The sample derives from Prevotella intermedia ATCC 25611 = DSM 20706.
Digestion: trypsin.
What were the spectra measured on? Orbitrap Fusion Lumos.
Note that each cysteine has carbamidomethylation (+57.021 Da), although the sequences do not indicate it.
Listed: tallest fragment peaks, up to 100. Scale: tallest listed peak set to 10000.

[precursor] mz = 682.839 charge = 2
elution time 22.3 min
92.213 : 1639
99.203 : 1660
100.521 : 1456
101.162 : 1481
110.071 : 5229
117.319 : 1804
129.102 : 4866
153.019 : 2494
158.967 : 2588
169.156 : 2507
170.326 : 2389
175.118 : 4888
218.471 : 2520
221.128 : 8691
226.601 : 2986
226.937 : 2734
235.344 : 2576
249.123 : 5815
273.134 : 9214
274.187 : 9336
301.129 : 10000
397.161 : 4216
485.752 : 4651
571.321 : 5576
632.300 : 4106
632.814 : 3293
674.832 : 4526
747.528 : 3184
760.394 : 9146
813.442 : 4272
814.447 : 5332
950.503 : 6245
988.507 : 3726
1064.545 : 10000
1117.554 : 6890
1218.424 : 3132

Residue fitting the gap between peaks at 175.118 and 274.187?
Between the peaks lies a gap of 99.069, matching valine (V), for which the residue mass is 99.068.

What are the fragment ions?
- y1 +R, 175.118
- y2 +V, 274.187
- y5 +APE, 571.321
- y7 +EI, 813.442
- y8 +H, 950.503
- y9 +N, 1064.545
- b2 +HY, 301.129
- b3-H2O, 397.161
- a2, 273.134
- imm. H, 110.071

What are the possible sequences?
HYNHEIAPEVR
Reliability: 0.99

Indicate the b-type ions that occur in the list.
b2.

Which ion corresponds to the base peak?
m/z 301.129: b2, the first 2 residues (HY), charge 1+.

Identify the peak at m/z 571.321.
The annotation at m/z 571.321 is y5, which stands for the last 5 residues (APEVR), charge 1+.

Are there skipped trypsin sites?
Missed sites: 0.